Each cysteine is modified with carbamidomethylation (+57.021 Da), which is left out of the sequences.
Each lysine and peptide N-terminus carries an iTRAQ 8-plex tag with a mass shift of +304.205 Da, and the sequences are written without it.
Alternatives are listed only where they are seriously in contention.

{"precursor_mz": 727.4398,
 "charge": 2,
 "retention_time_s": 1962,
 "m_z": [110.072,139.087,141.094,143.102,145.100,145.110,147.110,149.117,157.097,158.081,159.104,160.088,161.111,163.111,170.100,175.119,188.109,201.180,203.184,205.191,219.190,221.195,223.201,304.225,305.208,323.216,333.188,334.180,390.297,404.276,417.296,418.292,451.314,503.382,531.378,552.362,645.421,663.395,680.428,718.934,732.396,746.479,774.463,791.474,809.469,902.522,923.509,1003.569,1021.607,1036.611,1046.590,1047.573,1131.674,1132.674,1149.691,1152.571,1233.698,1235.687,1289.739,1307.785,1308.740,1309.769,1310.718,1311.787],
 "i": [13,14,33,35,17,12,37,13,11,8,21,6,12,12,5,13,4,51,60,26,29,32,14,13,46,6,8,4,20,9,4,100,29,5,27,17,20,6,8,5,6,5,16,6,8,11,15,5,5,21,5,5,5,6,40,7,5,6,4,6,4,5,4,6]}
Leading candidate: ILNEQTK (prob. 99%)
Mods: only the fixed ones
Theoretical neutral mass: 1452.8762 Da
Intensity explained: 31%
Specificity: one end was not made by the enzyme
Assignments: b1 at 418.292, y1 at 451.314, b2 at 531.378, y6 at 1036.611, a1 at 390.297, b3 at 645.421, y2 at 552.362, b4 at 774.463, y5 at 923.509, b5 at 902.522, y4 at 809.469, y3 at 680.428, y3-NH3 at 663.395, b6 at 1003.569, a2 at 503.382, p-NH3++ at 718.934

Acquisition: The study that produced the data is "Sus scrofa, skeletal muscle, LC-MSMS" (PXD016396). The sample comes from Sus scrofa domesticus. Recorded for this sample: run type: fraction series; strain: Duroc x Landrace x Large White crossbred; material: longissimus dorsi skeletal muscle; multiplexed diets: control (1.31% lysine), lysine deficiency (0.83% lysine), lysine rescue, pooled reference; fraction: 12. The sample was digested using trypsin. Fragmentation: HCD; instrument: Orbitrap Fusion.